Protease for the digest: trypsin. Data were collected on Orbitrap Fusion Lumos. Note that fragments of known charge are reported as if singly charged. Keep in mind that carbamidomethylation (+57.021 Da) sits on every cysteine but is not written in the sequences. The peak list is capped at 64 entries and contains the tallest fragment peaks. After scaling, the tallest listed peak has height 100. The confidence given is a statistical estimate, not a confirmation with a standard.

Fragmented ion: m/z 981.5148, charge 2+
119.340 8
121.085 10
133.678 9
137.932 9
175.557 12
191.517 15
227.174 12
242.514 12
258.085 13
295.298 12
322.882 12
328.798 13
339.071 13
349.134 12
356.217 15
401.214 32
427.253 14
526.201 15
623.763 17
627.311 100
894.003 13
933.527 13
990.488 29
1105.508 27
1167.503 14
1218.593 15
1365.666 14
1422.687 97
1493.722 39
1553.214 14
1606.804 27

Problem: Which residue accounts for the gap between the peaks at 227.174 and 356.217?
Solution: That is a gap of 129.043, so it matches glutamate (E) (residue mass 129.043).

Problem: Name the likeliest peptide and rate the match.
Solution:
* IIELAGFLDSYIPEPER (confident)

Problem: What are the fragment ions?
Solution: [(227.17, "b2"), (356.22, "b3"), (401.21, "y3"), (427.25, "internal IELA"), (627.31, "y5"), (990.49, "y8"), (1105.51, "y9"), (1218.59, "y10"), (1365.67, "y11"), (1422.69, "y12"), (1493.72, "y13"), (1606.80, "y14")]

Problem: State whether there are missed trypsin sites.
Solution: Zero missed sites.

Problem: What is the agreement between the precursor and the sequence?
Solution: theoretical_mz=981.5146; error=+0.2 ppm.